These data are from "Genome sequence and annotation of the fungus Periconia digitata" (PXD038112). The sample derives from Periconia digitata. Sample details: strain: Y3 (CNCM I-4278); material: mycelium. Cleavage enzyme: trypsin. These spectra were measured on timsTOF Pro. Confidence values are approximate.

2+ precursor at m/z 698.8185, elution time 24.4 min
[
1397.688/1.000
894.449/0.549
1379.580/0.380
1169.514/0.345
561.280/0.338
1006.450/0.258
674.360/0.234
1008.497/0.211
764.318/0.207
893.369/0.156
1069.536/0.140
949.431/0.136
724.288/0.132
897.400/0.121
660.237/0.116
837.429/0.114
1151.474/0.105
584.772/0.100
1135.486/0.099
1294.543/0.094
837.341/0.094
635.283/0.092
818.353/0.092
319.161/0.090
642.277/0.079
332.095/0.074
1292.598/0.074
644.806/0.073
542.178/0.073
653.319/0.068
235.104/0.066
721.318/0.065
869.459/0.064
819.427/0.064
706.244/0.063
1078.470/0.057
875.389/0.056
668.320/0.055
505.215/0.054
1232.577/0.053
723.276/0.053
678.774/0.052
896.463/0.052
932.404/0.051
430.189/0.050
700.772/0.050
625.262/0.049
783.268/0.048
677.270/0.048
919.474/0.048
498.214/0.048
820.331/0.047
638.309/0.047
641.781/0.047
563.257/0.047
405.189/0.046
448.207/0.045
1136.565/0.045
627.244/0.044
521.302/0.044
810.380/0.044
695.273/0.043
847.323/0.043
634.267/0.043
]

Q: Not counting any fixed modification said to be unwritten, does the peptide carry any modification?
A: Yes, namely carbamidomethylation on C3.

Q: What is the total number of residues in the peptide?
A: The peptide is 12 residues long.

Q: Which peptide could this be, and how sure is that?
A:
1. LDC(+57.02)NGYLLEDGK (confidence 0.99)

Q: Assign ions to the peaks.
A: y3 at 319.161; y4-H2O at 430.189; y4 at 448.207; y5 at 561.280; y10²⁺ at 584.772; y11²⁺ at 642.277; y6 at 674.360; a6 at 695.273; b6-NH3 at 706.244; b6 at 723.276; b7-H2O at 818.353; y7-H2O at 819.427; y7 at 837.429; y8 at 894.449; b8-NH3 at 932.404; b8 at 949.431; y9 at 1008.497; b9 at 1078.470; y10-NH3 at 1151.474
Further peaks fit a co-eluting peptide: DFELEETEEEK [z=2] - b5 at 634.267; y5 at 635.283; y7 at 893.369; y8 at 1006.450; y9 at 1135.486